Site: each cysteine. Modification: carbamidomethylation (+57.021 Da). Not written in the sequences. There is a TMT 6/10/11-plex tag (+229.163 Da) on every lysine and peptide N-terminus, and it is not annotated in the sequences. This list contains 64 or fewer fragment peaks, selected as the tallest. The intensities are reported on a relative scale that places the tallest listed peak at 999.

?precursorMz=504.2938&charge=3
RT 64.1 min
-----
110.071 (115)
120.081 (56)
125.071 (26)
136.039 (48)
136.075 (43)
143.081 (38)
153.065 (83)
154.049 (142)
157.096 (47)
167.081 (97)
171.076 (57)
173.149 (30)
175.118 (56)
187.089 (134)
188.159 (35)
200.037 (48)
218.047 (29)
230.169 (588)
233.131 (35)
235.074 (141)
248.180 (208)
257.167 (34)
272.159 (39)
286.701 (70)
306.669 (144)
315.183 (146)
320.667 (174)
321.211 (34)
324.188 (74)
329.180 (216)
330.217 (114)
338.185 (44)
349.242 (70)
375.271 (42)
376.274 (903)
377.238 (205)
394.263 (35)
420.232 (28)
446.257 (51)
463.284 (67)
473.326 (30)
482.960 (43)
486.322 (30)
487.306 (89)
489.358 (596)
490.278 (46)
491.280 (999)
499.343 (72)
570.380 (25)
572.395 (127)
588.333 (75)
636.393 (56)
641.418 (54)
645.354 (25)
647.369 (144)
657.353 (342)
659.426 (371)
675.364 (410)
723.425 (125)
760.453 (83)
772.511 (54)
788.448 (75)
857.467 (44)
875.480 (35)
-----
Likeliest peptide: FNPSISM(ox)IK (confidence 99%)
Molecular formula: C63[13C]8H117N13[15N]2O18S; Calculated monoisotopic mass: 1509.8631 Da; Bonds covered: 8 of 8; Source protein: Cullin-2 (Cul2, Q9D4H8); Protein positions: 711-719; Species: Mus musculus
Identified fragments:
376.27 y1+
489.36 y2+
636.39 y3+
723.43 y4+
377.24 b1+
491.28 b2+
588.33 b3+
675.36 b4+
788.45 b5+
875.48 b6+
572.40 y3-CH4SO+
659.43 y4-CH4SO+
772.51 y5-CH4SO+
657.35 b4-H2O+
857.47 b6-H2O+
349.24 a1+
463.28 a2+
647.37 a4+
760.45 a5+
482.96 p-CH4SO+++
235.07 int(SM(ox))
120.08 imm F
230.17 intact tag

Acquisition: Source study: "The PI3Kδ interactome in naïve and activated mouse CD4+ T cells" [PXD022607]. Species: Mus musculus. Sample details: material: CD4+ T cell blasts; extract: streptavidin affinity purification; mixed: p110δ-AviTag vs control pull-down, unstimulated vs TCR-stimulated. The enzyme used for digestion was trypsin. Spectra were recorded on Q Exactive Plus using HCD fragmentation.